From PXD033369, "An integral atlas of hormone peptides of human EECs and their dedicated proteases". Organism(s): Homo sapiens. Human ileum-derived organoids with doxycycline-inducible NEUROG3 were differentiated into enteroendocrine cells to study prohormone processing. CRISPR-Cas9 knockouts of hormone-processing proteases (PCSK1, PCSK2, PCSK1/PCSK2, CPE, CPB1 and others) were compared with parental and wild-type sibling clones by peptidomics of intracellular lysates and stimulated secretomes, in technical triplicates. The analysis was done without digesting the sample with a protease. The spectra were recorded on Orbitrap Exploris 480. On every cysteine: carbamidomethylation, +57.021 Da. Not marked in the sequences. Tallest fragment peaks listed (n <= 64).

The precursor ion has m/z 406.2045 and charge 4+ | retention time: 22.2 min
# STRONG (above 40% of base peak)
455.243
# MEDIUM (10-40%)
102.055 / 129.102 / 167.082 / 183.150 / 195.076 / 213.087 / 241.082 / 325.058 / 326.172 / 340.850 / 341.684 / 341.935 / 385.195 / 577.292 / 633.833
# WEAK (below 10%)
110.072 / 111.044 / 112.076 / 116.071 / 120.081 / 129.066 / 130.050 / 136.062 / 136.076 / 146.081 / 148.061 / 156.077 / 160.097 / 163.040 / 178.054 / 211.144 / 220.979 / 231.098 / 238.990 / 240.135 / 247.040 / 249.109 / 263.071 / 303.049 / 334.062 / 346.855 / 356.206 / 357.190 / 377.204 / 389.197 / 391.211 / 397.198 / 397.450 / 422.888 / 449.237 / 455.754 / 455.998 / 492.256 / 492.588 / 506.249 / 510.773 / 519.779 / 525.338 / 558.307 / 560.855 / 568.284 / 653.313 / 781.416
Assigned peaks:
m/z 148.061: y1 +E
m/z 249.109: y2 +T
m/z 377.204: y3 +K
m/z 506.249: y4 +E
m/z 653.313: y5 +F
m/z 781.416: y6 +K
m/z 391.211: y6^2
m/z 519.779: y8^2 +EK
m/z 346.855: y8^3
m/z 577.292: y9^2 +D
m/z 385.195: y9^3
m/z 633.833: y10^2 +I
m/z 422.888: y10^3
m/z 455.243: y11^3 +P
m/z 341.684: y11^4
m/z 492.256: b12^3
m/z 130.050: y1-18
m/z 510.773: y8-18^2
m/z 568.284: y9-18^2
m/z 241.082: b2-18
m/z 102.055: a1
m/z 231.098: a2
m/z 183.150: PI-28 internal
m/z 211.144: PI internal
m/z 326.172: PID internal
m/z 120.081: imm(F)
m/z 341.935: y11^4 M+1
m/z 492.588: b12^3 M+1
Best candidate: EEPIDEKKFEKTE, 99%
PTMs: none | Mass error: +0.4 ppm | Cleavages seen: 10 of 12 | Protein match: 17S U2 SnRNP complex component HTATSF1 (HTATSF1, O43719) | Position in protein: 423-435 | Taxon: Homo sapiens